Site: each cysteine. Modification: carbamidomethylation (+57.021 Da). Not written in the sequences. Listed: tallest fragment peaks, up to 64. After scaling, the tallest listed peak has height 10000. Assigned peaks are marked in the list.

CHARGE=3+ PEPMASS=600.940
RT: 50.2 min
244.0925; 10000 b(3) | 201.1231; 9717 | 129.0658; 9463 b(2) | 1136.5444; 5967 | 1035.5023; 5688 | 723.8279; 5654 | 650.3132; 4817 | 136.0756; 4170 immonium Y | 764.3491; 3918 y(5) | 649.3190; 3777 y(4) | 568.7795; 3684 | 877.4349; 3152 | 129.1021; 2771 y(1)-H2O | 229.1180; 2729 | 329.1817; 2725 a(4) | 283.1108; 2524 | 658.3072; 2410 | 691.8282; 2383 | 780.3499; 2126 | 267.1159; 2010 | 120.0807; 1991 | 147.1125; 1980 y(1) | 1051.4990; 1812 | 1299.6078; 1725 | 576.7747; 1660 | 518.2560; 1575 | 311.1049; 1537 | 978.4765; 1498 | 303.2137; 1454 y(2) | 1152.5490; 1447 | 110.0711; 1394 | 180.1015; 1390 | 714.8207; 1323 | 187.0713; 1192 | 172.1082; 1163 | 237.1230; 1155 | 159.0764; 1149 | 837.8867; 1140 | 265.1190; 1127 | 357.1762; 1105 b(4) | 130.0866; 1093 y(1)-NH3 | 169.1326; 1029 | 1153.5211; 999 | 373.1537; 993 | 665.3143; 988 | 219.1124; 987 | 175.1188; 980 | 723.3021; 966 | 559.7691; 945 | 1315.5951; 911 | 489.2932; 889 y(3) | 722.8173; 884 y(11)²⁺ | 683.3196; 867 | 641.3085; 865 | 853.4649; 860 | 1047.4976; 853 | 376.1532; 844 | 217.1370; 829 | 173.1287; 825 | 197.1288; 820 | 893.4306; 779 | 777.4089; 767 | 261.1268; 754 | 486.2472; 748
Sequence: GADIMYTGT[Formyl]VDCWRK
Probability: 40%
Not ruled out: GADIMYT[Formyl]GTVDCWRK - 40%; anything else - 20%

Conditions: Organisms in this study: Homo sapiens and Mus musculus. The sample: strain: C57BL/6; material: cerebellum; genotype: wild type; extract: whole tissue lysate (8 M urea); method: Orbitrap Exploris 480. Proteolytic enzyme: trypsin. Precursors were fragmented using HCD.